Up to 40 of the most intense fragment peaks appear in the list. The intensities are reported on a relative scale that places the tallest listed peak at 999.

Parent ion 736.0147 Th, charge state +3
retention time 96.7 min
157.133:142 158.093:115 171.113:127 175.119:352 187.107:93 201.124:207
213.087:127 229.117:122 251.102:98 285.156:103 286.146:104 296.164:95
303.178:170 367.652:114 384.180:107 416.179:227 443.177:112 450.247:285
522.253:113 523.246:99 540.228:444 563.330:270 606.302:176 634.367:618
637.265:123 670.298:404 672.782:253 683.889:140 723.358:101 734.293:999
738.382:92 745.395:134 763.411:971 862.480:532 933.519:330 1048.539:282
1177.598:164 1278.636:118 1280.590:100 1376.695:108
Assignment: M(+15.99)M(+15.99)RPGEPPTEDAVEALFQR (prob. 99%)
PTMs: oxidation on M1 and oxidation on M2; Molecular formula: C93H148N26O32S2; Theoretical neutral mass: 2205.0194 Da; Precursor error: +1.3 ppm; Backbone bonds with an ion: 12 of 18; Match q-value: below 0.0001; Protein: DNA-directed RNA polymerase subunit beta (rpoB, Q1LI20); Taxon: Cupriavidus metallidurans; Neutral mass: 2205.022 Da
Fragment annotation:
157.133:142(?) 158.093:115(y1-NH3) 171.113:127(AV internal) 175.119:352(y1) 187.107:93(?) 201.124:207(VE-CO internal)
213.087:127(?) 229.117:122(VE internal) 251.102:98(?) 285.156:103(?) 286.146:104(?) 296.164:95(PPT internal)
303.178:170(y2) 367.652:114(b6++) 384.180:107(?) 416.179:227(b7++) 443.177:112(PTED internal) 450.247:285(y3)
522.253:113(?) 523.246:99(?) 540.228:444(PPTED internal) 563.330:270(y4) 606.302:176(?) 634.367:618(y5)
637.265:123(b11++) 670.298:404(b6-CH4SO) 672.782:253(b12++) 683.889:140(?) 723.358:101(?) 734.293:999(b6)
738.382:92(?) 745.395:134(y6-H2O) 763.411:971(y6) 862.480:532(y7) 933.519:330(y8) 1048.539:282(y9)
1177.598:164(?) 1278.636:118(y11) 1280.590:100(?) 1376.695:108(?)

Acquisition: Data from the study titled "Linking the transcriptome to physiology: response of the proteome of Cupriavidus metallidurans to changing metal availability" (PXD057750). Sample species: Cupriavidus metallidurans CH34. Conditions of this sample: medium: Tris-buffered mineral salt medium with sodium gluconate. Proteolysis: trypsin. Measured on Orbitrap Exploris 480 (HCD).